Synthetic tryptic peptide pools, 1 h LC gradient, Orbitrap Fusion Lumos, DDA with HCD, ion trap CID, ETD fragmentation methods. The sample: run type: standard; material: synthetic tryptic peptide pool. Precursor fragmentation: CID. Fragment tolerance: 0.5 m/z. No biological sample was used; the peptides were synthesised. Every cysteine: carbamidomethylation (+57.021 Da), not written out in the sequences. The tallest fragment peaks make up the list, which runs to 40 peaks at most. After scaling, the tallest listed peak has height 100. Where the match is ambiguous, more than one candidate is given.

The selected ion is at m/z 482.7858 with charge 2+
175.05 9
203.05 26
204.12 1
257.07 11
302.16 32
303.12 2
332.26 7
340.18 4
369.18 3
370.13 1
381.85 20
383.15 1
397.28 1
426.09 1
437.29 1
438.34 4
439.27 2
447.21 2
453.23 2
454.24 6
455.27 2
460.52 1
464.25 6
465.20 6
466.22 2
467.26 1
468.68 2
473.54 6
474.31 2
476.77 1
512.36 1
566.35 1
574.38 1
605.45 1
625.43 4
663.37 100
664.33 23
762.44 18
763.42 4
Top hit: AMVPLLHIA 99%
Mods: none; Calculated mass: 963.5576 Da; Explained intensity: 76%; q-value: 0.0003; Order not shown by the fragments: A1-V3, P4-L6, H7-A9
Assigned peaks: 340.18 = y3; 663.37 = y6; 332.26 = y6^2+; 302.16 = b3; 625.43 = b6; 175.05 = a2; 203.05 = b2 or y2; 381.85 = y7^2+ or b7^2+; 762.44 = y7 or b7; 664.33 = y6 isotope